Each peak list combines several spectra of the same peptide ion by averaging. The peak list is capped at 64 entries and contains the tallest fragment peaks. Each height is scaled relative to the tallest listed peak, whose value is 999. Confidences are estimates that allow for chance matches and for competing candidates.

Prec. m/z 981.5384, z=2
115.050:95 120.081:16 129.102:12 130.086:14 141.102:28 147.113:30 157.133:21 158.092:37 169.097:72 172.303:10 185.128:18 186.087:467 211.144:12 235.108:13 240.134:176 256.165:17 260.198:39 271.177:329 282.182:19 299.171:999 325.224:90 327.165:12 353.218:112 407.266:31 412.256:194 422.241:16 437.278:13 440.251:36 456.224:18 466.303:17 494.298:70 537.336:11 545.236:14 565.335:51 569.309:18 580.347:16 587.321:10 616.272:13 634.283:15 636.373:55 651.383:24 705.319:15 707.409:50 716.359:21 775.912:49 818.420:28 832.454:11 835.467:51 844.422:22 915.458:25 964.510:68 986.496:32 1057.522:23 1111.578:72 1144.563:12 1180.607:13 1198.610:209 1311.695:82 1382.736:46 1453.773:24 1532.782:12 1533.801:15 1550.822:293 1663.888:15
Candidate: (+43.01)-AAILPAAISFEQAAASFLK (secure)
Modifications: carbamylation on the N-terminus
Elemental formula: C91H144N22O26
Theoretical neutral mass: 1961.0622 Da
Share of listed intensity explained: 90%
Taxon: Escherichia coli
Residues whose order the peaks leave open: none
Peak annotations: y1 at 147.113, y2 at 260.198, y3 at 407.266, y4 at 494.298, y5 at 565.335, y6 at 636.373, y7 at 707.409, y8 at 835.467, y9 at 964.510, y10 at 1111.578, y11 at 1198.610, y12 at 1311.695, y13 at 1382.736, y14 at 1453.773, y15 at 1550.822, y15²⁺ at 775.912, y16²⁺ at 832.454, b1 at 115.050, b2 at 186.087, b3 at 299.171, b4 at 412.256, b6 at 580.347, b7 at 651.383, y1-H2O at 129.102, y1-NH3 at 130.086, y11-H2O at 1180.607, y15-NH3 at 1533.801, a2 at 158.092, a3 at 271.177, int(PA-CO) at 141.102, int(AI-CO) at 157.133, int(PA) at 169.097, int(AI) at 185.128, int(LP) at 211.144, int(SF) at 235.108, int(PAA) at 240.134, int(AAI) at 256.165, int(LPA) at 282.182, int(LPAA) at 353.218, int(PAAIS) at 440.251, int(PAAISF) at 587.321, imm(F) at 120.081

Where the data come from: The sample derives from Escherichia coli. Fragmentation was done with HCD.